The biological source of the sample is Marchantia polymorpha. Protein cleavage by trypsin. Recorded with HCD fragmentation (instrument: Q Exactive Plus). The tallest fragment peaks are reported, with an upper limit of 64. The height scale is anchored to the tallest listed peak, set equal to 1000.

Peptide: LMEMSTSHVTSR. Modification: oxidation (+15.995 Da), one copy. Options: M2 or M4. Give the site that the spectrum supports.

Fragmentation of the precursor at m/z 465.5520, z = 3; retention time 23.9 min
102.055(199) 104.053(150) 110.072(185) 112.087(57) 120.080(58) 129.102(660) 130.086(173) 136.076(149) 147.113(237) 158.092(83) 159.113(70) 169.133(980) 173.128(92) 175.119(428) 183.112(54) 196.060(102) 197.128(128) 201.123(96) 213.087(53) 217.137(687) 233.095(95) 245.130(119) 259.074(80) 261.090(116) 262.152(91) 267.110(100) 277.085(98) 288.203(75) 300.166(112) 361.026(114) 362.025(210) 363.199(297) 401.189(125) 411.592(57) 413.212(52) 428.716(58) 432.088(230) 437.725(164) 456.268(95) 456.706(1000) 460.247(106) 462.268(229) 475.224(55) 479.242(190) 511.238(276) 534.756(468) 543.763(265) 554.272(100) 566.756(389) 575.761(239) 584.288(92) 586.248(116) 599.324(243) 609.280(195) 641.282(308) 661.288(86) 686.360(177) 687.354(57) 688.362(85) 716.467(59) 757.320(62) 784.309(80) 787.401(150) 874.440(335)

When tested against b2 at 245.130, y9++ at 511.238 and y10++ at 575.761, the placement at M4 holds and the placement at M2 does not. It sits on M4: LMEM[+15.9949]STSHVTSR.

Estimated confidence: high, 99%
Assignments:
  102.055 Imm-E
  104.053 Imm-M
  110.072 Imm-H
  112.087 Imm-R-NH3
  158.092 y1-NH3
  175.119 y1
  217.137 a2
  245.130 b2
  262.152 y2
  300.166 y5++
  363.199 y3
  428.716 y8-H2O++
  437.725 y8++
  462.268 y4
  479.242 y9-CH4SO++
  511.238 y9++
  543.763 y10-CH4SO++
  566.756 y10-H2O++
  575.761 y10++
  599.324 y5
  609.280 y11-CH4SO++
  641.282 y11++
  686.360 y6
  787.401 y7
  874.440 y8